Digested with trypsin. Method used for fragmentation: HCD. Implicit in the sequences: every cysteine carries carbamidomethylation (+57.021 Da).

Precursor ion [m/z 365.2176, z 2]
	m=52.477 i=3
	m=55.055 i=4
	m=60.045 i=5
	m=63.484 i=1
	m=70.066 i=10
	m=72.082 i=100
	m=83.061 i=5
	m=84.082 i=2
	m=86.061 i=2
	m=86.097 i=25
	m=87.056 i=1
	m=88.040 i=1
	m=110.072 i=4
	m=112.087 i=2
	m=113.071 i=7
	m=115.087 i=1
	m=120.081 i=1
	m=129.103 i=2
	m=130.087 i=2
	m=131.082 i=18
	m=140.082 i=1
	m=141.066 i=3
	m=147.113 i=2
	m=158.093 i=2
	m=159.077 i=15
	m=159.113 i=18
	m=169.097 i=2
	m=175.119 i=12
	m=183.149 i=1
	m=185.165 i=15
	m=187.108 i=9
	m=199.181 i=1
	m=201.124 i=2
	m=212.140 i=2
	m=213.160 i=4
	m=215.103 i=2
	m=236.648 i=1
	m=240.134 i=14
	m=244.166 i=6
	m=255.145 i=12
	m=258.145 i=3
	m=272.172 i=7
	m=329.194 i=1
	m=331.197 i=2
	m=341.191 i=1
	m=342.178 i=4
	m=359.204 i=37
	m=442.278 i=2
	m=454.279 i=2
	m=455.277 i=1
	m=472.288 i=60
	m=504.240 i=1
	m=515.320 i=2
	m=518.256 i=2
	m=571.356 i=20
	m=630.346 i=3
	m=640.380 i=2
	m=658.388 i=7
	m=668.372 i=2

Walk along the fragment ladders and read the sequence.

The 2+ precursor ion, m/z 365.2176, has neutral mass 728.421 Da.

y ladder, starting at 19.018 for water plus a proton, read from the C-terminus:
y1 175.119: +156.101 = R
y2 272.172: +97.053 = P
y3 359.204: +87.032 = S
y4 472.288: +113.084 = L/I
y5 571.356: +99.068 = V
y6 658.388: +87.032 = S
Taking the last y ion from MH+ leaves 71.04 = A

b series, reading in from the N-terminus, initial value a proton (1.007):
b2 159.077: +158.070 = a mass that would fit A + S, or G + T
b3 258.145: +99.068 = V

So the match is ASVISPR, and its mass works out to 728.418 Da. The ladders do not distinguish L from I.

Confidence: 0.99
Explained peaks:
175.119  y1+ +R
272.172  y2+ +P
359.204  y3+ +S
472.288  y4+ +I
236.648  y4++
571.356  y5+ +V
658.388  y6+ +S
159.077  b2+ +AS
258.145  b3+ +V
158.093  y1-NH3+
255.145  y2-NH3+
341.191  y3-H2O+
342.178  y3-NH3+
454.279  y4-H2O+
640.380  y6-H2O+
141.066  b2-H2O+
240.134  b3-H2O+
131.082  a2+
159.113  internal-SV-CO
169.097  internal-SV-H2O
185.165  internal-VI-CO
187.108  internal-SV
201.124  internal-IS
213.160  internal-VI
60.045  imm S
70.066  imm P
72.082  imm V
86.097  imm L/I
112.087  imm R-NH3